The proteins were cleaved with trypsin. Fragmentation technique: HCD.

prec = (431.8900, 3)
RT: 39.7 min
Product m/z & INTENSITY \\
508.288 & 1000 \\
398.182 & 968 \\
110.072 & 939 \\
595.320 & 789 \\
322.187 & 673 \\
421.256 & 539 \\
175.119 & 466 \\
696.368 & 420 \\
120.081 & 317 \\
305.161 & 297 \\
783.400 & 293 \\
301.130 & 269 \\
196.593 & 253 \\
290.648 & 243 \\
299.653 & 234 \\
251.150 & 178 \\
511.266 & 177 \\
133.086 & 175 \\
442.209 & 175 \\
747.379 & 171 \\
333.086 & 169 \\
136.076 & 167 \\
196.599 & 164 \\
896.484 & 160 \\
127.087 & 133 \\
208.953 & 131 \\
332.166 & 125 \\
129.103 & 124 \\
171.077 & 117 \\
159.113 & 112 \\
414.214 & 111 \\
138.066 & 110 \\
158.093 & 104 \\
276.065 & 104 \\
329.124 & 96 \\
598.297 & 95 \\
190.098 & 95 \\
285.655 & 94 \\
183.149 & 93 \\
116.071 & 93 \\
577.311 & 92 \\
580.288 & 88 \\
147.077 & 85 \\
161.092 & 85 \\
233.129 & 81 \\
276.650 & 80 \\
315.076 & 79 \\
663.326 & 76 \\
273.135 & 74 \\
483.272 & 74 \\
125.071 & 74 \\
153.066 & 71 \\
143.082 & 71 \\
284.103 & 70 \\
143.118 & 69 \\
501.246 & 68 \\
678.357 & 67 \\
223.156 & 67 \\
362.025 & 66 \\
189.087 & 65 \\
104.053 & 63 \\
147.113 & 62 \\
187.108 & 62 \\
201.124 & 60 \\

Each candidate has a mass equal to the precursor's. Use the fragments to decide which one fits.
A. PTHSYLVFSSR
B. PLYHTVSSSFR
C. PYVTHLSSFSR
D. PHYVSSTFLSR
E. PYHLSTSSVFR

E. Matched b and y fragment ions: 2 for A, 4 for B, 4 for C, 3 for D and 12 for E.

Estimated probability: 90%
Marked peaks: 175.119 y1 +R, 322.187 y2 +F, 421.256 y3 +V, 508.288 y4 +S, 595.320 y5 +S, 696.368 y6 +T, 783.400 y7 +S, 896.484 y8 +L, 398.182 b3 +PYH, 511.266 b4 +L, 598.297 b5 +S, 299.653 b5^2, 158.093 y1-NH3, 305.161 y2-NH3, 577.311 y5-H2O, 678.357 y6-H2O, 580.288 b5-H2O, 290.648 b5-H2O^2, 233.129 a2, 483.272 a4, 159.113 SV-CO internal, 161.092 ST-CO internal, 171.077 ST-H2O internal, 187.108 SV internal, 189.087 ST internal, 201.124 LS internal, 223.156 HL-CO internal, 251.150 HL internal, 273.135 YH-CO internal, 301.130 YH internal, 414.214 YHL internal, 501.246 YHLS internal, 110.072 imm. H, 120.081 imm. F, 136.076 imm. Y